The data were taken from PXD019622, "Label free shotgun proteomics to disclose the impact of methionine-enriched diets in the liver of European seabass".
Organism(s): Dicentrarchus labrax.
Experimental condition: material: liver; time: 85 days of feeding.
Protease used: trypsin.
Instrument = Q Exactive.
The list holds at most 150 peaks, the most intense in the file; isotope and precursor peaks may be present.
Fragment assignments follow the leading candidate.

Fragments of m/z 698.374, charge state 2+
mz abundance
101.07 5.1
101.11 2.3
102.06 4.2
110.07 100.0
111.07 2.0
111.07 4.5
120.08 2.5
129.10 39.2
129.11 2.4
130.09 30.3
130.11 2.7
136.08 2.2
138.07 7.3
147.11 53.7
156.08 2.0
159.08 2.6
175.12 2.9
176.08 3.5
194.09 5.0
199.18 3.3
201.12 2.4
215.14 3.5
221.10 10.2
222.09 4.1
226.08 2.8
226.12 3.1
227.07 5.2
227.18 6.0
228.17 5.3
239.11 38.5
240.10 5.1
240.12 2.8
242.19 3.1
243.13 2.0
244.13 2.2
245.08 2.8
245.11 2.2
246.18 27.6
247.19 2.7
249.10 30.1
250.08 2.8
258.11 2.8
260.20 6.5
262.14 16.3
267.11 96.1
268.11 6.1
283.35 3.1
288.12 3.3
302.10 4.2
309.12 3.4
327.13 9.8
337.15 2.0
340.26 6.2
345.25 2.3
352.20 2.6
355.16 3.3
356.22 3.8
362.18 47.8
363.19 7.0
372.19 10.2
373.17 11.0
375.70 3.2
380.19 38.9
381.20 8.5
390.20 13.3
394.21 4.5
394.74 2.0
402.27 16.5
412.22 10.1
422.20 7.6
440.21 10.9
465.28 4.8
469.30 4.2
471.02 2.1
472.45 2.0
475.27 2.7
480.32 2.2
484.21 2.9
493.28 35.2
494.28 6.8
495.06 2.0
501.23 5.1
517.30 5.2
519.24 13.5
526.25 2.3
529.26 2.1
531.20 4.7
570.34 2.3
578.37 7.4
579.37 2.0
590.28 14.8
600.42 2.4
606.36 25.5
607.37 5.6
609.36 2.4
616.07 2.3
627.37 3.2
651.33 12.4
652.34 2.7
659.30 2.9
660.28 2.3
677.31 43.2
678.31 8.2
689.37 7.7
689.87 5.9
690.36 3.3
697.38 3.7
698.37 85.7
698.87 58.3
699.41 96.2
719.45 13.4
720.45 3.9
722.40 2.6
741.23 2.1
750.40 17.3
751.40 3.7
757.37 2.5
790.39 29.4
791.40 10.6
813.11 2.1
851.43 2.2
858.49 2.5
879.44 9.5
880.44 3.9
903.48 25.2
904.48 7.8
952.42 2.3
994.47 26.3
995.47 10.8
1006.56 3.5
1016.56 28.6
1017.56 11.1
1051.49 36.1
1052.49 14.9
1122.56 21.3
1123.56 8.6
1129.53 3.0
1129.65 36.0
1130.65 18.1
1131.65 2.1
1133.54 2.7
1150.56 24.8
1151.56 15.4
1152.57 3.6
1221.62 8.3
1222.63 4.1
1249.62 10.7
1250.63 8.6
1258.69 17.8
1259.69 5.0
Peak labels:
ion	m/z
imm(Q)	101.07
imm(K)	101.11
imm(E)	102.06
imm(H)	110.07
imm(H)+i	111.07
y1-18	129.10
y1-17	130.09
y1-18+i	130.11
y1	147.11
internal-SA	159.08
internal-IL-28	199.18
internal-IS	201.12
internal-EI-28	215.14
internal-IL	227.18
a2	239.11
internal-EQ-18	240.10
a2+i	240.12
internal-EI	243.13
y2-18	244.13
y2-17	245.11
b2-18	249.10
internal-EQ	258.11
y2	262.14
b2	267.11
b2+i	268.11
internal-SAE	288.12
internal-ILL	340.26
a3	352.20
internal-EIL	356.22
b3-18	362.18
b3-18+i	363.19
y3-18	372.19
y3-17	373.17
b3	380.19
b3+i	381.20
y3	390.20
b7-18^2	394.74
a4	465.28
internal-EILL	469.30
b4-18	475.27
b4	493.28
b4+i	494.28
y4-18	501.23
y4	519.24
a5	578.37
a5+i	579.37
y5	590.28
b5	606.36
b5+i	607.37
y6-18	659.30
y6-17	660.28
y6	677.31
y6+i	678.31
precursor-18^2	689.37
precursor-18^2+i	689.87
b6	719.45
b6+i	720.45
y7	790.39
y7+i	791.40
y8	903.48
y8+i	904.48
b9	1006.56
y9	1016.56
y9+i	1017.56
y10	1129.65
y10+i	1130.65
y10+2i	1131.65
y11	1258.69
y11+i	1259.69
Rank 1: HEILLISAEQDK (confidence 0.90)
Modifications: none
Molecular formula: C61H102N16O21
Explained intensity: 58%
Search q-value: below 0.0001
Order taken from the database: none